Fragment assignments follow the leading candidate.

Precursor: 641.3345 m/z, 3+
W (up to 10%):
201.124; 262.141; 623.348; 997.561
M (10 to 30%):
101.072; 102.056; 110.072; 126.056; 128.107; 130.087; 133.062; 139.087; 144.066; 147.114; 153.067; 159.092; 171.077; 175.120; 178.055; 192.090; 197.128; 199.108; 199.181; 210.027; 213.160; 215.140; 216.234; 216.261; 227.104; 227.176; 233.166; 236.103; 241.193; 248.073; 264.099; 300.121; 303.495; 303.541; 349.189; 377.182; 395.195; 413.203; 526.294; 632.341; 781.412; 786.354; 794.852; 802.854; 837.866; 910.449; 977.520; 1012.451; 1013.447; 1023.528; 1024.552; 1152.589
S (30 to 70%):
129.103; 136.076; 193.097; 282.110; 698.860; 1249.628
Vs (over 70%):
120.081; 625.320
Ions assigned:
147.114  y1
262.141  y2
781.412  y6
910.449  y7
1023.528  y8
1152.589  y9
1249.628  y10
625.320  y10(2+)
698.860  y11(2+)
300.121  b2
413.203  b3
526.294  b4
129.103  y1-18
130.087  y1-17
282.110  b2-18
395.195  b3-18
144.066  a1
199.108  int(PE-28)
199.181  int(LI-28)
227.104  int(PE)
227.176  int(LI)
101.072  immonium Q
102.056  immonium E
120.081  immonium F
136.076  immonium Y
Candidate sequences:
* [Acetyl]-EQLIFPEIEYDKIDK | 0.80

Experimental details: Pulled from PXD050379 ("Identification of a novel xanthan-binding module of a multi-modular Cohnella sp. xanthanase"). organism=Cohnella sp. Culture supernatants in LDS buffer, short NuPAGE run, in-gel trypsin digestion; nanoLC C18 110 min gradient on Q Exactive HF-X, positive DDA HCD; MaxQuant LFQ. Conditions of this sample: strain: 56 VKM B-36720; genome: JAZDQE000000000; material: culture supernatant (secretome); extract: in-gel tryptic digest. Enzyme used for proteolysis: trypsin. The spectra were recorded with HCD fragmentation.